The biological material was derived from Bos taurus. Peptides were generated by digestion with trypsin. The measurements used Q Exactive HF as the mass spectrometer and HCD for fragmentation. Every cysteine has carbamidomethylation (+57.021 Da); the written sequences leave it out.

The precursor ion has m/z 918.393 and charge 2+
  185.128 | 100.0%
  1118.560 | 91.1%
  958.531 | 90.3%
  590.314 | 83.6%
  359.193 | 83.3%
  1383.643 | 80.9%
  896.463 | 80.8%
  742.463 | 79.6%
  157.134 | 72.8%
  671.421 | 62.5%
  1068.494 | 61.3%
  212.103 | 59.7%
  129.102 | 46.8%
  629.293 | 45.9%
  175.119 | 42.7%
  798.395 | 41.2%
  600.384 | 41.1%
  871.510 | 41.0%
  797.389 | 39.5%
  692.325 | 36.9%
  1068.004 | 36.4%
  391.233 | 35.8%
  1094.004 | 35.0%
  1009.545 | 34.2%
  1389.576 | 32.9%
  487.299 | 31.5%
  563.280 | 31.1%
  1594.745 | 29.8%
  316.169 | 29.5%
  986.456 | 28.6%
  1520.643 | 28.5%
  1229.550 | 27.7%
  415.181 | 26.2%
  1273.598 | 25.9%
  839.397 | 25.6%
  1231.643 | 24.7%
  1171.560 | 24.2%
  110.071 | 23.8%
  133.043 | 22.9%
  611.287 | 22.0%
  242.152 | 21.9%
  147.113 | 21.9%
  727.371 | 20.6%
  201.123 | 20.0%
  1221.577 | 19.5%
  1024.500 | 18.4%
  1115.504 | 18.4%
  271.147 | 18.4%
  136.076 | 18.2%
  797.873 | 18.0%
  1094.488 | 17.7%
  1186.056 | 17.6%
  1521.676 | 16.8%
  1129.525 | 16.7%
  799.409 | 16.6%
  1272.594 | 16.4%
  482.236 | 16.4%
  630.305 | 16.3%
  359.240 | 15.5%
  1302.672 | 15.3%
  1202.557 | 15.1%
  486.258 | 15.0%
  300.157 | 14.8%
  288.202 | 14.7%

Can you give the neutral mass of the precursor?
1834.771 Da, calculated as (m/z − 1.00728) × 2.

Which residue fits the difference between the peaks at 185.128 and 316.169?
For a gap of 131.041, the match is methionine (M), with residue mass 131.040.

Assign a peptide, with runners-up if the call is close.
IAMMCNEFFEGFPDK (prob. 0.99)

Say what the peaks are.
  185.128 b2
  359.193 y3
  157.134 a2
  129.102 y1-H2O
  692.325 y6
  1389.576 y11
  563.280 y5
  316.169 b3
  986.456 y8
  1229.550 y10
  839.397 y7
  133.043 imm(C(cam))
  147.113 y1
  1115.504 y9

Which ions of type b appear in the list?
b2 and b3.